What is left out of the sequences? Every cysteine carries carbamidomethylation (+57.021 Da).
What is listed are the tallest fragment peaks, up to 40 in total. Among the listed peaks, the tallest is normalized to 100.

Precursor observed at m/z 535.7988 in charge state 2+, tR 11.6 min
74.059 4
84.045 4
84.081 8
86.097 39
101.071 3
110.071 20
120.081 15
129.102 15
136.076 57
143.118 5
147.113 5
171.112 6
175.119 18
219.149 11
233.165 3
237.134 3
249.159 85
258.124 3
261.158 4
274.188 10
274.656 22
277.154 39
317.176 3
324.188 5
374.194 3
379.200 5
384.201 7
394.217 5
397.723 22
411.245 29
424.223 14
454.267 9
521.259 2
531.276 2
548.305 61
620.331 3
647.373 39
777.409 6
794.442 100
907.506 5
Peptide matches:
  YIFVHHVR - 99%
Molecular formula: C52H75N15O10; Theoretical neutral mass: 1069.5821 Da; Precursor mass error: +0.9 ppm; Intensity explained: 89%; Bonds covered: 7 of 7; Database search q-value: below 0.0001; Order not shown by the fragments: none
What each peak is:
74.059 4 ?
84.045 4 ?
84.081 8 ?
86.097 39 imm(L/I)
101.071 3 ?
110.071 20 imm(H)
120.081 15 imm(F)
129.102 15 ?
136.076 57 imm(Y)
143.118 5 ?
147.113 5 ?
171.112 6 ?
175.119 18 y1
219.149 11 ?
233.165 3 internal IF-CO
237.134 3 internal VH
249.159 85 a2
258.124 3 ?
261.158 4 internal IF
274.188 10 y2
274.656 22 y4(2+)
277.154 39 b2
317.176 3 ?
324.188 5 y5(2+)
374.194 3 internal VHH
379.200 5 ?
384.201 7 internal FVH
394.217 5 y3-NH3
397.723 22 y6(2+)
411.245 29 y3
424.223 14 b3
454.267 9 y7(2+)
521.259 2 internal FVHH
531.276 2 y4-NH3
548.305 61 y4
620.331 3 ?
647.373 39 y5
777.409 6 y6-NH3
794.442 100 y6
907.506 5 ?

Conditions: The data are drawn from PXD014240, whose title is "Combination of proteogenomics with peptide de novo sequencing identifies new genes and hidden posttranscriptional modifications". Sample origin: Sordaria macrospora. Experimental condition: strain: R19027 (wild type); genotype: wild type; genome: PRJNA391581; material: mycelium; time: 7 days; medium: BMM liquid medium; method: trypsin digestion, pH 8. Protease for the digest: trypsin.